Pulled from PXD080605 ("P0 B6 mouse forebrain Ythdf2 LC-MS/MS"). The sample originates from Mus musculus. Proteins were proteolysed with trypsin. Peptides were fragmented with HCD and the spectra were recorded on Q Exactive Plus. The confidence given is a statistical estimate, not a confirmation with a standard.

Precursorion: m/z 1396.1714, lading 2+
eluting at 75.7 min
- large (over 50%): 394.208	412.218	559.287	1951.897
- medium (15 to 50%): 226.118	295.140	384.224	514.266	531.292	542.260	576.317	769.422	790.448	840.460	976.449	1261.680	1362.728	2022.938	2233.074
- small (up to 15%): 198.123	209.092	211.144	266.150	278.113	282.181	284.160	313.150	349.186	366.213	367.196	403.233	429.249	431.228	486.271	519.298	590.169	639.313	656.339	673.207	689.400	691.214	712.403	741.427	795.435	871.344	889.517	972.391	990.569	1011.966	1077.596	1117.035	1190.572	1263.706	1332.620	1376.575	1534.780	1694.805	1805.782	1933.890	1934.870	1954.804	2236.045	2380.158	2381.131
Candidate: [Carbamidomethyl]-APSVFPLAPC[Carbamidomethyl]C[Carbamidomethyl]GDTPSSTVTLGC[Carbamidomethyl]LVK (75%)
Neutral mass: 2790.328 Da
Fragment ions: {"y18+": 1951.897, "b4-H2O+": 394.208, "b5+": 559.287, "b4+": 412.218, "y12+": 1261.680, "y21+": 2233.074, "y13+": 1362.728, "b7+": 769.422, "a5+": 531.292, "b8+": 840.460, "y5+": 576.317, "y7+": 790.448, "y18++": 976.449, "y19+": 2022.938, "b2+": 226.118, "b3-H2O+": 295.140, "a4+": 384.224, "y21++": 1117.035, "internal PLA": 282.181, "b3+": 313.150, "internal PSVF": 431.228, "internal PC[Carbamidomethyl]C[Carbamidomethyl]GD": 590.169, "y15+": 1534.780, "internal FPLA": 429.249, "y6+": 689.400, "a2+": 198.123, "a7+": 741.427, "y16+": 1694.805, "internal PSV": 284.160, "internal PSV-H2O": 266.150, "internal PL": 211.144, "y10+": 1077.596, "y22++": 1190.572, "y19++": 1011.966, "y9+": 990.569, "b6+": 656.339, "internal PC[Carbamidomethyl]C[Carbamidomethyl]GDT": 691.214, "y18-NH3+": 1934.870, "y18-H2O+": 1933.890, "y8+": 889.517, "y4+": 519.298}